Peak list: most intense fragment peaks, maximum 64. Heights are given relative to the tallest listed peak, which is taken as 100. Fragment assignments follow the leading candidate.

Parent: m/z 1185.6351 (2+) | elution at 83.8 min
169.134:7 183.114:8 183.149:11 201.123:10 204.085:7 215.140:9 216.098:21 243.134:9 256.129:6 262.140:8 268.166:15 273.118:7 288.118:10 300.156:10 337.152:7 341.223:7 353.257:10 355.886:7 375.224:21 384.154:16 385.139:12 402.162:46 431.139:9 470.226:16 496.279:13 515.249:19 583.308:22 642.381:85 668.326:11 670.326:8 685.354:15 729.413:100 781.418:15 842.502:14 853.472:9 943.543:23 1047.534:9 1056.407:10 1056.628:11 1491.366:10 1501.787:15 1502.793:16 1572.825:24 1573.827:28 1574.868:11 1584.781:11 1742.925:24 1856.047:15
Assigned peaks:
y7	729.413
y6	642.381
b4	402.162
y15 M+1	1573.827
y17	1742.925
y15	1572.825
y9	943.543
b2	216.098
y3	375.224
b5	515.249
y14 M+1	1502.793
b4-H2O	384.154
PGL internal	268.166
y14	1501.787
b7	685.354
y18	1856.047
b8-NH3	781.418
y8	842.502
PGLLD internal	496.279
b4-NH3	385.139
y10	1056.628
b7-NH3	668.326
GEI internal	300.156
TGE internal	288.118
IS internal	201.123
LT internal	215.140
EI internal	243.134
y2	262.140
IS-H2O internal	183.114
b3	273.118
ID: NTGEILGLAGC(+57.02)DLLTISPGLLDK
Estimated probability: 99%
Mods: carbamidomethylation on C11
Formula: C103H176N26O35S
Calculated monoisotopic mass: 2369.2512 Da
Explained intensity: 78%
Cleavages seen: 15 of 22
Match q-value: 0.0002
Protein match: Transaldolase (RRG08_012317, A0AAE1BB11)
Location: 238-260
Taxon: Elysia crispata
Observed mass: 2369.256 Da

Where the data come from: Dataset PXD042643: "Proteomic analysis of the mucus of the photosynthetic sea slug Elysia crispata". The sample analysed here came from Elysia crispata. Proteins were subjected to digestion with trypsin. Recorded with HCD fragmentation (instrument: Q Exactive).